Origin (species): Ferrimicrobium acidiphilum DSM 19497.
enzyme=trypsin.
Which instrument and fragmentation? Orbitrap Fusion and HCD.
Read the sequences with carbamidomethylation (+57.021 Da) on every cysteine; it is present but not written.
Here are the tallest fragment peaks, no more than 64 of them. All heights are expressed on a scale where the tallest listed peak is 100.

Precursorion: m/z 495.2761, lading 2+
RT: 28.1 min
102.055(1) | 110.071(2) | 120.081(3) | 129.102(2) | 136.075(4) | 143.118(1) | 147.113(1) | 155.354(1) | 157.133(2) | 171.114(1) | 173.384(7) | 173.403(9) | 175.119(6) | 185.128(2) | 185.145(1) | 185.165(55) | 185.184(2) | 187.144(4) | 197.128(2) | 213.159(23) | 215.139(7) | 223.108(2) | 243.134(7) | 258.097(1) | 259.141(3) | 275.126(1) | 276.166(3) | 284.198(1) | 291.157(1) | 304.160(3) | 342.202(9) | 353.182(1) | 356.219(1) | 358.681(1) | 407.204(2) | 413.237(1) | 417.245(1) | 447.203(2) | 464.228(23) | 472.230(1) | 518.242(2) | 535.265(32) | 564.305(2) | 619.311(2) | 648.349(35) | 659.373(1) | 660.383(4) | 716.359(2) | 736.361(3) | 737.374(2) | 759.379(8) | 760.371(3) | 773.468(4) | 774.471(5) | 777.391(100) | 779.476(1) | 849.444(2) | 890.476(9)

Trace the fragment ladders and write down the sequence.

The precursor is at m/z 495.2761, its charge is 2+, and its neutral mass is 988.538 Da.

y series, read from the C-terminus, starting from water plus a proton (19.018):
y1 175.119: +156.101 = R
y2 276.166: +101.047 = T
y3 407.204: +131.038 = M
y4 464.228: +57.024 = G
y5 535.265: +71.037 = A
y6 648.349: +113.084 = L/I
y7 777.391: +129.042 = E
y8 890.476: +113.085 = L/I
Delta (MH+ - last y): 99.07 = V

b series read N-terminus first; origin at a proton (1.007):
b2 213.159: +212.152 = a gap, perhaps L/I + V
b3 342.202: +129.043 = E

The peptide assignment is VIELAGMTR, for which the calculated mass is 988.538 Da. These steps cannot tell L from I.

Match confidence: secure
Assignments:
  175.119 y1
  276.166 y2
  407.204 y3
  464.228 y4
  535.265 y5
  648.349 y6
  777.391 y7
  890.476 y8
  213.159 b2
  342.202 b3
  259.141 y2-NH3
  447.203 y4-NH3
  518.242 y5-NH3
  759.379 y7-H2O
  760.371 y7-NH3
  185.165 a2
  157.133 internal LA-CO
  185.128 internal LA
  215.139 internal IE-CO
  243.134 internal IE
  356.219 internal IEL
  102.055 imm E